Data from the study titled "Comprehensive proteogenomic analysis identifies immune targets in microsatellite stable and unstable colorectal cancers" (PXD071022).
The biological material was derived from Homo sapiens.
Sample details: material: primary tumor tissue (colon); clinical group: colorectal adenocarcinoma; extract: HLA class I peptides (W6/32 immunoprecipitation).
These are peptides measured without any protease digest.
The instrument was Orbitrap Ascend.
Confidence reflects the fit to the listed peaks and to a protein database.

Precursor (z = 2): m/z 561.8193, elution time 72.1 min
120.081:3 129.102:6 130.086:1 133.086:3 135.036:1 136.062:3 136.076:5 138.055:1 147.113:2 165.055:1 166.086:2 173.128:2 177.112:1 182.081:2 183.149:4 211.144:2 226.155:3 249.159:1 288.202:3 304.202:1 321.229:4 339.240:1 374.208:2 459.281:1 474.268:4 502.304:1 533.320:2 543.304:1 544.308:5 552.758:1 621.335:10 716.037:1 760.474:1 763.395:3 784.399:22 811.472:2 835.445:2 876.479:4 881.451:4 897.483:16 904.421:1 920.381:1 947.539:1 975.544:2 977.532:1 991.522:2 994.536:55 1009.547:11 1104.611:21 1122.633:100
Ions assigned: y2 +RL at 288.202 | y4 +AD at 474.268 | y5 +F at 621.335 | y6 +Y at 784.399 | y7 +L at 897.483 | y8 +P at 994.536 | b2 +KP at 226.155 | b3 +L at 339.240 | b4 +Y at 502.304 | b7 +FAD at 835.445 | b3-H2O at 321.229 | parent at 1122.633 | internal PLY at 374.208 | immonium F at 120.081 | immonium Y at 136.076
Rank 1: KPLYFADRL (99%)
Modifications: none; Precursor mass error: +0.6 ppm; Share of listed intensity explained: 70%; Backbone bonds with an ion: 6 of 8; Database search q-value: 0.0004; Taxon: Homo sapiens; Order taken from the database: A6-D7, R8-L9